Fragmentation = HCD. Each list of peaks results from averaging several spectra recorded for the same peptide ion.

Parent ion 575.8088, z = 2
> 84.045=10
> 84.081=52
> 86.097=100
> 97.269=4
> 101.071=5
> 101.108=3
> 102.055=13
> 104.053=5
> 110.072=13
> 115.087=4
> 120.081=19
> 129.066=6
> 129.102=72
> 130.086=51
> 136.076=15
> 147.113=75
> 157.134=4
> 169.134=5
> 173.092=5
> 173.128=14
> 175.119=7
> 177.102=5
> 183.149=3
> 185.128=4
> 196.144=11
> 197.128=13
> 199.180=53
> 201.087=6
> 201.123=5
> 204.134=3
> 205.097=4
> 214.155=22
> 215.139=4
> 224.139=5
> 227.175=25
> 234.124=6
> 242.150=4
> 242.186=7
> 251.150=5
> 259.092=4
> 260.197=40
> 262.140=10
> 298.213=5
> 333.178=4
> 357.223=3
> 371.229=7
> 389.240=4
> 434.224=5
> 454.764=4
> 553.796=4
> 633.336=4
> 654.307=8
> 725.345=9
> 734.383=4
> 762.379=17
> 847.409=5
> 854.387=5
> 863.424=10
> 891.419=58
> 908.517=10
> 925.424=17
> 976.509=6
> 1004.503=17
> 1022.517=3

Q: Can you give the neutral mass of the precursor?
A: 1149.603 Da, from (m/z − 1.00728) × 2.

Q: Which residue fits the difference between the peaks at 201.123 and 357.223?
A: Delta = 156.100; match: arginine (R) (residue mass 156.101).

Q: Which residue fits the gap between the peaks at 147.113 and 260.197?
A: Measured gap 113.084 versus residue mass 113.084: a match to leucine or isoleucine (L/I).

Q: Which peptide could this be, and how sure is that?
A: TVREFEELK
Estimated probability: 99%

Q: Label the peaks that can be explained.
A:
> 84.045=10 [imm. E-H2O]
> 84.081=52 [imm. K-NH3]
> 86.097=100 [imm. L/I]
> 97.269=4 [?]
> 101.071=5 [?]
> 101.108=3 [imm. K]
> 102.055=13 [imm. E]
> 104.053=5 [?]
> 110.072=13 [?]
> 115.087=4 [?]
> 120.081=19 [imm. F]
> 129.066=6 [?]
> 129.102=72 [y1-H2O]
> 130.086=51 [y1-NH3]
> 136.076=15 [?]
> 147.113=75 [y1]
> 157.134=4 [?]
> 169.134=5 [?]
> 173.092=5 [?]
> 173.128=14 [a2]
> 175.119=7 [?]
> 177.102=5 [?]
> 183.149=3 [?]
> 185.128=4 [?]
> 196.144=11 [?]
> 197.128=13 [?]
> 199.180=53 [?]
> 201.087=6 [?]
> 201.123=5 [b2]
> 204.134=3 [?]
> 205.097=4 [?]
> 214.155=22 [?]
> 215.139=4 [?]
> 224.139=5 [?]
> 227.175=25 [?]
> 234.124=6 [?]
> 242.150=4 [?]
> 242.186=7 [y2-H2O]
> 251.150=5 [?]
> 259.092=4 [EE internal]
> 260.197=40 [y2]
> 262.140=10 [?]
> 298.213=5 [?]
> 333.178=4 [y5^2+]
> 357.223=3 [b3]
> 371.229=7 [y3-H2O]
> 389.240=4 [y3]
> 434.224=5 [?]
> 454.764=4 [?]
> 553.796=4 [?]
> 633.336=4 [b5]
> 654.307=8 [?]
> 725.345=9 [?]
> 734.383=4 [a6]
> 762.379=17 [b6]
> 847.409=5 [?]
> 854.387=5 [?]
> 863.424=10 [a7]
> 891.419=58 [b7]
> 908.517=10 [?]
> 925.424=17 [?]
> 976.509=6 [a8]
> 1004.503=17 [b8]
> 1022.517=3 [?]